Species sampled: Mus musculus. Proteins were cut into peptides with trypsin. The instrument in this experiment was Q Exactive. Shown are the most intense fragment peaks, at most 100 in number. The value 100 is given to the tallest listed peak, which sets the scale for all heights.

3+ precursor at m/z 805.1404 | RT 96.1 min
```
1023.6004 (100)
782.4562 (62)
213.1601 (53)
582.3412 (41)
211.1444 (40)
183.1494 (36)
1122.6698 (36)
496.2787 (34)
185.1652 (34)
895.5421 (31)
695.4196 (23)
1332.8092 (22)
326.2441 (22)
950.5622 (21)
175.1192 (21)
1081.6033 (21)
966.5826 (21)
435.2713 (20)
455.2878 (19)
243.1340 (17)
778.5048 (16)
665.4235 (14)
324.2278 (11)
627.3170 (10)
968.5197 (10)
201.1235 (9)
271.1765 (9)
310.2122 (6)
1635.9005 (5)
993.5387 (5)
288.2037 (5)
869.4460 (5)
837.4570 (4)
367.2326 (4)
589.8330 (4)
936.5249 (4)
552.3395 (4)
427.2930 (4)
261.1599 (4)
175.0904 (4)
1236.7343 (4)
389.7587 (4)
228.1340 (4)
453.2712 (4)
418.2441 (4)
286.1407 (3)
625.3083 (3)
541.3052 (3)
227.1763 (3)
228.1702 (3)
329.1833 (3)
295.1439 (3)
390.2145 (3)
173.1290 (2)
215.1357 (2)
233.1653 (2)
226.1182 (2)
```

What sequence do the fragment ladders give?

The uncharged mass of the precursor at m/z 805.1404 (3+) is 2412.399 Da.

The y series goes from the C-terminus, and its starting value is water plus a proton (19.018):
y1 175.1192: +156.1014 = R
y2 288.2037: +113.0845 = L/I
y3 435.2713: +147.0676 = F
y4 582.3412: +147.0699 = F
y5 695.4196: +113.0784 = L/I
y6 782.4562: +87.0366 = S
y7 895.5421: +113.0859 = L/I
y8 966.5826: +71.0405 = A
y9 1023.6004: +57.0178 = G
y10 1122.6698: +99.0694 = V
y12 1332.8092: +210.1394 = a gap consistent with L/I + P
y? 1635.9005: +303.0913 = a gap (residues unknown)
From the last y ion to the intact peptide (MH+): 777.51 = a gap (residues unknown)

b ions read from the N-terminal end; the starting point is a proton (1.007):
b2 213.1601: +212.1528 = a gap consistent with L/I + V
b3 326.2441: +113.0840 = L/I
b4 455.2878: +129.0437 = E
b5 552.3395: +97.0517 = P
b6 665.4235: +113.0840 = L/I
b7 778.5048: +113.0813 = L/I
b9 950.5622: +172.0574 = a gap consistent with D + G
b10 1081.6033: +131.0411 = M

These steps get as far as [212.1528 Da]LEPLL[172.0574 Da]M[210.1394 Da]VGALSLFFLR, leaving the gaps open. I and L are not distinguished.

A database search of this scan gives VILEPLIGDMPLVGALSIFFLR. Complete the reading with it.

VI accounts for the 212.1528 gap (calc. 212.152).
GD accounts for the 172.0574 gap (calc. 172.048).
PL accounts for the 210.1394 gap (calc. 210.137).
The peptide's calculated mass is 2412.385 Da.

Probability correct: 0.99
What each peak is: 175.1192 -> y1 | 288.2037 -> y2 | 435.2713 -> y3 | 582.3412 -> y4 | 695.4196 -> y5 | 782.4562 -> y6 | 895.5421 -> y7 | 966.5826 -> y8 | 1023.6004 -> y9 | 1122.6698 -> y10 | 1332.8092 -> y12 | 1635.9005 -> y15 | 213.1601 -> b2 | 326.2441 -> b3 | 455.2878 -> b4 | 552.3395 -> b5 | 665.4235 -> b6 | 778.5048 -> b7 | 950.5622 -> b9 | 1081.6033 -> b10 | 271.1765 -> y2-NH3 | 418.2441 -> y3-NH3 | 185.1652 -> a2 | 427.2930 -> a4 | 173.1290 -> internal LS-CO | 183.1494 -> internal PL-CO | 201.1235 -> internal LS | 211.1444 -> internal PL | 227.1763 -> internal IL | 228.1340 -> internal VGA | 233.1653 -> internal IF-CO | 243.1340 -> internal LE | 261.1599 -> internal IF | 286.1407 -> internal IGD | 295.1439 -> internal FF | 310.2122 -> internal PLV | 324.2278 -> internal PLI | 329.1833 -> internal GALS | 367.2326 -> internal PLVG | 453.2712 -> internal ILEP | 496.2787 -> internal PLIGD | 627.3170 -> internal PLIGDM